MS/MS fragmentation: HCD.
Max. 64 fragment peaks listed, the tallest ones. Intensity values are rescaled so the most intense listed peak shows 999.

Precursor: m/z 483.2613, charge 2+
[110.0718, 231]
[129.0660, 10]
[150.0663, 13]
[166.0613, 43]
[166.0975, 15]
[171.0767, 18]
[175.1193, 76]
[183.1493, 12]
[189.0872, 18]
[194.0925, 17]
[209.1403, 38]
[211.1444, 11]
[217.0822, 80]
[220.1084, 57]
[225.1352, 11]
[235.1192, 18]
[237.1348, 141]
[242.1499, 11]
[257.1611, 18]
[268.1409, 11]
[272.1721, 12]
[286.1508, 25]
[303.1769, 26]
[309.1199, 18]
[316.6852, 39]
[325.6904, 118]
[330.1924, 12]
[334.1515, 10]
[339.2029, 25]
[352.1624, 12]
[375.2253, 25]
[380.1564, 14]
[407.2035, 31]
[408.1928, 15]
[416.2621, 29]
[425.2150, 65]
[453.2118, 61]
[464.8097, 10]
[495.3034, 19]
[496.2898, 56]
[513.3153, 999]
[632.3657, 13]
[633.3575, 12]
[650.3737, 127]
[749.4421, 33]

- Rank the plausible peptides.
  TDVHPLQR
Probability: 99%
Alternative assignments: nothing close

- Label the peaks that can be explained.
  y1 (175.12) | y2 (303.18) | y3 (416.26) | y4 (513.32) | y4^2 (257.16) | y5 (650.37) | y5^2 (325.69) | y6 (749.44) | y6^2 (375.23) | b2 (217.08) | b4 (453.21) | y2-17 (286.15) | y4-18 (495.30) | y4-17 (496.29) | a2 (189.09) | a4 (425.22) | internal PL-28 (183.15) | internal VH-28 (209.14) | internal PL (211.14) | internal HP (235.12) | internal VH (237.13) | internal LQ (242.15) | internal PLQ (339.20) | internal DVH (352.16) | imm H (110.07)

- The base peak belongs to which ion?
  m/z 513.3153, ion y4, the last 4 residues (PLQR), charge 1+.

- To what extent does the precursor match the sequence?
  A theoretical m/z of 483.2618 puts the error at -1.0 ppm.

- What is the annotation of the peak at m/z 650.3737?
  The annotation at m/z 650.3737 is y5, which stands for the last 5 residues (HPLQR), charge 1+.

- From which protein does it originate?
  Helicase SRCAP (SRCAP, Q6ZRS2), residues 933 to 940.